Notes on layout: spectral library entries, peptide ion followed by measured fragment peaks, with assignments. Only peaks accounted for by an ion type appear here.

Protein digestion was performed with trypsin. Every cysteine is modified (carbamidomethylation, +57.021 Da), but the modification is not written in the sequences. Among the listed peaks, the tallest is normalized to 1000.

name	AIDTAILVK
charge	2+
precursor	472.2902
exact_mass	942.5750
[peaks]
246.177/26 y2
270.105/114 internal DTA-18
288.114/161 internal DTA
298.208/48 internal AIL
359.262/320 y3
373.202/43 a4
383.185/15 b4-18
397.276/31 internal AILV
401.197/379 b4
428.267/18 y8-17^2
436.772/26 y8^2
543.383/133 y5
626.413/32 y6-18
644.426/193 y6
741.442/176 y7-18
759.458/1000 y7
872.545/16 y8
Conf.: very high, 99%

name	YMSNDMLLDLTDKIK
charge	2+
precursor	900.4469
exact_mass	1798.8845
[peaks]
267.111/41 a2
295.108/14 b2
388.287/16 y3
586.345/11 y5-18
604.360/21 y5
611.204/21 b5
717.446/36 y6
832.472/69 y7
945.562/28 y8
1058.630/10 y9
1505.774/95 y13
1636.817/25 y14
1799.881/1000 prec
Conf.: very high, 99%

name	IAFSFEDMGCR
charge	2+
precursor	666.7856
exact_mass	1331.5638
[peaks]
235.104/54 internal FS
335.148/56 y2
392.164/130 y3
401.213/116 b4-18
419.221/112 b4
479.174/50 internal SFED
501.185/69 y8^2
511.211/88 internal FSFE
523.206/416 y4
574.722/711 y9^2
638.234/532 y5
749.270/40 y6-18
767.276/1000 y6
914.340/568 y7
983.367/36 y8-18
1001.382/936 y8
1148.462/173 y9
1219.490/323 y10
Conf.: very high, 99%

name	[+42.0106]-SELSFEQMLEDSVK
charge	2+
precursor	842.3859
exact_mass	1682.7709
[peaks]
235.108/34 internal SF
333.217/45 y3
344.185/156 a3
354.161/49 b3-18
364.147/42 internal SFE
372.172/773 b3
441.192/1000 b4-18
448.235/269 y4
459.202/515 b4
475.230/37 y8^2
492.208/44 internal SFEQ
559.272/151 y5-18
577.278/876 y5
588.262/529 b5-18
604.283/43 y10-18^2
613.296/62 y10^2
690.359/482 y6
735.317/155 b6
821.399/613 y7
833.880/265 prec-17^2
932.429/70 y8-17
949.468/440 y8
994.419/109 b8
1078.507/284 y9
1225.585/90 y10
1312.602/173 y11
1425.692/313 y12
Conf.: very high, 99%

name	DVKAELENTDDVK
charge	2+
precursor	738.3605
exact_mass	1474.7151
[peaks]
343.193/53 b3
414.232/24 b4
543.274/43 b5
577.279/20 y5
656.362/22 b6
672.327/21 y12-17^2
691.319/17 y6
820.368/34 y7
899.448/10 b8
933.449/32 y8
1062.505/26 y9
1133.532/19 y10
1243.593/22 y11-18
1261.618/196 y11
1360.681/107 y12
1475.711/1000 prec
Conf.: very high, 99%